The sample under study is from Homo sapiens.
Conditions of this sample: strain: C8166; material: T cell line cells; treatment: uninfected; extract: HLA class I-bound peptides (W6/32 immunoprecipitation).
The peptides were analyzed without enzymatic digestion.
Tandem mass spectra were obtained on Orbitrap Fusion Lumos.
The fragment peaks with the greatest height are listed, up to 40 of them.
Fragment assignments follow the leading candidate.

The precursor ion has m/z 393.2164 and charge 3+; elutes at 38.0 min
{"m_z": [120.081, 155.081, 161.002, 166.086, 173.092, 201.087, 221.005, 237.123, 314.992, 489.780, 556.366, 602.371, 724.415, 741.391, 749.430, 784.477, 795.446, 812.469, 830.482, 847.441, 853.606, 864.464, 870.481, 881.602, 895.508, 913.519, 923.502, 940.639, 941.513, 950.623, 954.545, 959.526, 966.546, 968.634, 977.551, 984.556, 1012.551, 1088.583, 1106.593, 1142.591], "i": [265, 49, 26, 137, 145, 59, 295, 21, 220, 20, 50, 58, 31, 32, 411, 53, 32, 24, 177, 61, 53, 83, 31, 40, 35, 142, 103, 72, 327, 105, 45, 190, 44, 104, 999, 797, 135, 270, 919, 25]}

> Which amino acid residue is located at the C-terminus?
It is phenylalanine (F).

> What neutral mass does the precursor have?
1176.627 Da, from (m/z − 1.00728) × 3.

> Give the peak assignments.
166.086 [y1], 237.123 [y2], 864.464 [y7], 977.551 [y8], 1106.593 [y9], 201.087 [b2], 741.391 [b6], 941.513 [b8], 1012.551 [b9], 847.441 [y7-NH3], 1088.583 [y9-H2O], 923.502 [b8-H2O], 173.092 [a2], 913.519 [a8], 984.556 [a9], 120.081 [Imm-F]

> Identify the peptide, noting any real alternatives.
- AEIDRRISAF [confident]

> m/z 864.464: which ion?
That peak, m/z 864.464, is y7: the last 7 residues (DRRISAF), charge 1+.